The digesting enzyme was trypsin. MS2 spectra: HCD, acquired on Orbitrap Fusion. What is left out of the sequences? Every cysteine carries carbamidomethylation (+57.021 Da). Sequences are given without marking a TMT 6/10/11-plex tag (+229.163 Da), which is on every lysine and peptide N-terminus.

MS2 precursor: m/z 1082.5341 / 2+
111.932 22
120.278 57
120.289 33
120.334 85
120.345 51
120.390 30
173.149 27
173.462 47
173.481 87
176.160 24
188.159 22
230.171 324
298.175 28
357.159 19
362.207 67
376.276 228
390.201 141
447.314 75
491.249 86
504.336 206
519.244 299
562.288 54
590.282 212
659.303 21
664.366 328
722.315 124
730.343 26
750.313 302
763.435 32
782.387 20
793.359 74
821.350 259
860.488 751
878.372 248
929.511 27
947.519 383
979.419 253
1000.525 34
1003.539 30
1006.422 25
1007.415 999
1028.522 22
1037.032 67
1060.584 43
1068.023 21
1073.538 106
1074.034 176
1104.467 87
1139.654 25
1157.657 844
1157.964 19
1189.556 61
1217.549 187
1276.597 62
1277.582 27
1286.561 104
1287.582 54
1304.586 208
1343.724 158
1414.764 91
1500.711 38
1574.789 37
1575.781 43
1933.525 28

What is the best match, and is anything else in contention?
CEACAGEPLSPVCGAK
Conf.: 99%
Could also be: none close

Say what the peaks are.
376.276,y1
447.314,y2
504.336,y3
664.366,y4
763.435,y5
860.488,y6
947.519,y7
1157.657,y9
1343.724,y11
1414.764,y12
1574.789,y13
390.201,b1
519.244,b2
590.282,b3
750.313,b4
821.350,b5
878.372,b6
1007.415,b7
1104.467,b8
1217.549,b9
1304.586,b10
1500.711,b12
929.511,y7-H2O
1139.654,y9-H2O
362.207,a1
491.249,a2
562.288,a3
722.315,a4
793.359,a5
979.419,a7
1189.556,a9
1276.597,a10
1073.538,p-H2O 2+
298.175,internal PLS
357.159,internal PVC
230.171,cleaved tag
1074.034,p-H2O 2+ isotope
1575.781,y13 isotope

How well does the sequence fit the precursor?
m/z calculated: 1082.5337. Resulting error: +0.4 ppm.

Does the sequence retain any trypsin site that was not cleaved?
Count: 0.

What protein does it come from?
Kazal-like domain-containing protein (CHLRE_17g731800v5, A0A2K3CR10), residues 617 to 632.